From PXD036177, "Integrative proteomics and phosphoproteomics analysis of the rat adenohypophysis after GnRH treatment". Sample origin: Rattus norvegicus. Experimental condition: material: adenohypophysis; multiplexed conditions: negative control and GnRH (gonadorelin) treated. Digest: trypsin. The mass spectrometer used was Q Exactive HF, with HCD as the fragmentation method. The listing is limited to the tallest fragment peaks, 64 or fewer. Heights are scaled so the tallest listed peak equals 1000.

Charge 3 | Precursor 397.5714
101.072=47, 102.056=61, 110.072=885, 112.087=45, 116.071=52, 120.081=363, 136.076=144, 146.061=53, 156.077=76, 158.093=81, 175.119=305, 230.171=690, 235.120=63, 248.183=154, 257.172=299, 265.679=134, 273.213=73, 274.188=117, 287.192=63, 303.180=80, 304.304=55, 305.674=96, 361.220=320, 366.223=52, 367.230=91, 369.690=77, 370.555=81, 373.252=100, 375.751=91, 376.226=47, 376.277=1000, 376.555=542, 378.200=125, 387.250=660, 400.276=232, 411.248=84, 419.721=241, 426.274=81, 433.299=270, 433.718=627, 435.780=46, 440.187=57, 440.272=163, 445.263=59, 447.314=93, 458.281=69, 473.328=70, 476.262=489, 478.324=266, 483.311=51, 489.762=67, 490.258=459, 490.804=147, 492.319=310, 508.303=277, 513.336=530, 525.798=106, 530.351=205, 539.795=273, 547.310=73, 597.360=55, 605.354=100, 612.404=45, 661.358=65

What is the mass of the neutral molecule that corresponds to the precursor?
That works out to 1189.692 Da: (m/z − 1.00728) × 3.

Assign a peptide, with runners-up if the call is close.
(tmt)-GLM(ox)NPGK(tmt)
Probability correct: 0.99
Alternative assignments: none

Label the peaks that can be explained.
cleaved tag 230.17, y3 2+ 265.68, b1 287.19, y1 376.28, b2 400.28, y2 433.30, b3-CH4SO 483.31, y3 530.35, b3 547.31, b4-CH4SO 597.36, b4 661.36

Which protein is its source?
D-lactate dehydrogenase (cytochrome) (Ldhd, A0ABK0LS46), residues 492 to 498.

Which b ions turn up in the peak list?
b1, b2, b3 and b4.

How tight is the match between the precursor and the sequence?
Expected m/z 397.5704; deviation +2.4 ppm.

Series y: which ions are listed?
y1, y2 and y3.